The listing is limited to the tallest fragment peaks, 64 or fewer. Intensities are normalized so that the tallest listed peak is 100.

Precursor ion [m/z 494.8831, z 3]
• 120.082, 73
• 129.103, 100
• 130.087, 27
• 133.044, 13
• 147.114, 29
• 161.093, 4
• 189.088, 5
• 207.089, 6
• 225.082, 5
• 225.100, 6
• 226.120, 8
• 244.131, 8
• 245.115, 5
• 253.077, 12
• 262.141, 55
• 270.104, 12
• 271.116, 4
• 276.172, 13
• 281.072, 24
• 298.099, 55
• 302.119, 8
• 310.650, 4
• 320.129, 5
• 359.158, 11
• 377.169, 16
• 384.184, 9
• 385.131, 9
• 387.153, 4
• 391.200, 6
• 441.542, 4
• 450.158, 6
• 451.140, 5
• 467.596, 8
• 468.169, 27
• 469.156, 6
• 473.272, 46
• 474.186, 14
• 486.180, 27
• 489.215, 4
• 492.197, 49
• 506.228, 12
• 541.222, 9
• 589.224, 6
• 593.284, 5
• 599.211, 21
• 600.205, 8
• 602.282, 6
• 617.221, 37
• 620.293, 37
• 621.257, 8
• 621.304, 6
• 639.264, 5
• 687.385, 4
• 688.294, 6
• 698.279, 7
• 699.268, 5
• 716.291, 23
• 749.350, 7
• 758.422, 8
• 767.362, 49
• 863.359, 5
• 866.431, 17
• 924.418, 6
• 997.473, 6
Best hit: C(+57.02)HSTMVFKDDDK
Est. probability: 0.99
Mods: carbamidomethylation on C1 | Chemical formula: C61H95N17O22S2 | Matched intensity: 82% | Observed mass: 1481.627 Da
Interpreted peaks:
mz,ion
147.114,y1
262.141,y2
377.169,y3
189.088,y3++
492.197,y4
620.293,y5
310.650,y5++
767.362,y6
384.184,y6++
866.431,y7
997.473,y8
593.284,y10++
441.542,y11+++
298.099,b2
385.131,b3
486.180,b4
617.221,b5
716.291,b6
863.359,b7
129.103,y1-H2O
130.087,y1-NH3
244.131,y2-H2O
245.115,y2-NH3
359.158,y3-H2O
474.186,y4-H2O
602.282,y5-H2O
749.350,y6-H2O
468.169,b4-H2O
599.211,b5-H2O
698.279,b6-H2O
133.044,a1
270.104,a2
589.224,a5
688.294,a6
489.215,parent-NH3+++
207.089,internal HS-H2O
225.100,internal HS
276.172,internal FK
302.119,internal STM-H2O
320.129,internal STM
391.200,internal FKD
506.228,internal FKDD
120.082,imm F

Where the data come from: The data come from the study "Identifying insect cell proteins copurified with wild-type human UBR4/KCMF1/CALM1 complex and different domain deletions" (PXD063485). Species: Trichoplusia ni. Recorded for this sample: strain: High Five cells; material: purified recombinant human UBR4/KCMF1/CALM1 complex with copurified insect proteins; extract: HisTrap affinity and size-exclusion purification. Protein digestion was performed with trypsin. Instrument used: Orbitrap Exploris 480. Fragmentation used: HCD.